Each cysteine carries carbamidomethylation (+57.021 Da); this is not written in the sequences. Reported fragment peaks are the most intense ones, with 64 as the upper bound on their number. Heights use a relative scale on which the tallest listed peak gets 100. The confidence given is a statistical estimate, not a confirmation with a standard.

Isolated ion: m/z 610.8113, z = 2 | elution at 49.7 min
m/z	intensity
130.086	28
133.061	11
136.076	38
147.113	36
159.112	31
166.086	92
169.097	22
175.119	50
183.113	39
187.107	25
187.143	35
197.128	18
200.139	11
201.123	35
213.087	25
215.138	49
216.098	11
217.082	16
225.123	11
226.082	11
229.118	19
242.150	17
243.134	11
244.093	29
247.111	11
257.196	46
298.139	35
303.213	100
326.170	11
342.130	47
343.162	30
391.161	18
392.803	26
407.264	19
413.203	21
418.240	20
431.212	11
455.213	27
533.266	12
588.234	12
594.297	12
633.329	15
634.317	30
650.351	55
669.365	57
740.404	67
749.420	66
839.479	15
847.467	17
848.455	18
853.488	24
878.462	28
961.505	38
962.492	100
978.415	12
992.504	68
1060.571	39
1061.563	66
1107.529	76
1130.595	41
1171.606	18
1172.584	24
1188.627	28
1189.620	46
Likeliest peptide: LDNEVNEFIK - almost certain, 99%
Mods: none; Calculated mass: 1219.6085 Da; Mass error: -0.3 ppm; Matched intensity: 24%; Bond coverage: 7 of 9; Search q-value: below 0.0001; Observed mass: 1219.608 Da
What each peak is: 1107.529 (y9), 992.504 (y8), 749.420 (y6), 650.351 (y5), 147.113 (y1), 201.123 (a2), 343.162 (b3), 130.086 (y1-17), 878.462 (y7), 407.264 (y3), 229.118 (b2), 391.161 (int NEF), 633.329 (y5-17)
Probably mixed in: VSELTIQVNTLTNDKR/3 at m/z 611.00, with 175.119 (y1), 187.107 (b2), 303.213 (y2), 418.240 (y3), 847.467 (y7), 961.505 (y8), 1060.571 (y9), 1188.627 (y10)

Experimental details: The sample derives from Schistosoma mansoni. Dissected worm fragments were sonicated, denatured with RapiGest, reduced, alkylated and trypsin-digested; 700 ng of peptides per run were separated over a 90 min gradient on a Q Exactive HF in positive mode with Top16 DDA. The protein sample was treated with trypsin for digestion. Measurements were performed with Q Exactive HF as the instrument.